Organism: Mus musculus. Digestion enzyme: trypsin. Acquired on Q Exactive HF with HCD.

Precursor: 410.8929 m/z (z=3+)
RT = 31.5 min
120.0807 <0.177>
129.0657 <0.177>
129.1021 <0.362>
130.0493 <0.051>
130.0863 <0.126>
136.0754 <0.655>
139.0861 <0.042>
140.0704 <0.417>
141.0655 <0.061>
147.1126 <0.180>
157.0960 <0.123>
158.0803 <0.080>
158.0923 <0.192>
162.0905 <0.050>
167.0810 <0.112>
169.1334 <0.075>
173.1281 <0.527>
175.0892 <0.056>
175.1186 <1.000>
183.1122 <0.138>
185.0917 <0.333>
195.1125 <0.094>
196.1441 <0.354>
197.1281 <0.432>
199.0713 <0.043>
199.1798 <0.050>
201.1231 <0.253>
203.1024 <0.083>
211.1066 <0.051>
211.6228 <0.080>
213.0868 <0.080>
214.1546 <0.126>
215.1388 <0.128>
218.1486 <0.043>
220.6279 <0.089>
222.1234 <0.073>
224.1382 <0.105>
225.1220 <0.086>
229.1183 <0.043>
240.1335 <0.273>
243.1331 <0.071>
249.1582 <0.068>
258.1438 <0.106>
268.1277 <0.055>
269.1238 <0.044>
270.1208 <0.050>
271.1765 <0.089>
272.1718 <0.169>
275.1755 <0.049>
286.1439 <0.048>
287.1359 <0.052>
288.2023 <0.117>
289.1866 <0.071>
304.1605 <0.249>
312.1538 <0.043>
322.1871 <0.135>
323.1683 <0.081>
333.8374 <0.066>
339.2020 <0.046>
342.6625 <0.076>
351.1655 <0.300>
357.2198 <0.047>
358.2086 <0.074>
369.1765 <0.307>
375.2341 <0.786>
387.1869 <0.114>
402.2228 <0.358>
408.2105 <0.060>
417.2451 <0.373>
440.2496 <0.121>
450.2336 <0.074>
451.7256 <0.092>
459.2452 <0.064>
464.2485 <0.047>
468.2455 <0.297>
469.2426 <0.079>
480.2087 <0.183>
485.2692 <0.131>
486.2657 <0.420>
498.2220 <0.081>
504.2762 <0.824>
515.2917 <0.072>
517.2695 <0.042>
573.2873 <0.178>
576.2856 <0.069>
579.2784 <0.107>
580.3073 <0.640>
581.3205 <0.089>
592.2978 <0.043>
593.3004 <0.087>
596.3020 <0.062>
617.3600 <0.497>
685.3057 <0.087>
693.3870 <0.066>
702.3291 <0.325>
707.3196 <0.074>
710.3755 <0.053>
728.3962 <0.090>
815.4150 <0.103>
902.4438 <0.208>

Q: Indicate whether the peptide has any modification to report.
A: Modifications to report: none.

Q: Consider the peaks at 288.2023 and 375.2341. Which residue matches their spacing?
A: They sit 87.0318 apart, and that matches serine (S) (residue mass 87.0320).

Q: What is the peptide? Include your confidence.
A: EKEVQLESLR
Certainty: 99%
Lower-ranked matches: -

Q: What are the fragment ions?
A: 158.0923 y1-NH3; 175.1186 y1; 185.0917 b3-H2O^2+; 240.1335 b2-H2O; 258.1438 b2; 271.1765 y2-NH3; 288.2023 y2; 357.2198 y3-H2O; 358.2086 y3-NH3; 369.1765 b3-H2O; 375.2341 y3; 387.1869 b3; 468.2455 b4-H2O; 485.2692 int(KEVQ); 486.2657 y4-H2O; 504.2762 y4; 596.3020 b5-H2O; 617.3600 y5; 710.3755 b6-NH3; 728.3962 y6-NH3
Likely interfering peptide: ETPSIENHFR [z=3] - 322.1871 y2; 459.2452 y3; 573.2873 y4; 702.3291 y5; 815.4150 y6; 902.4438 y7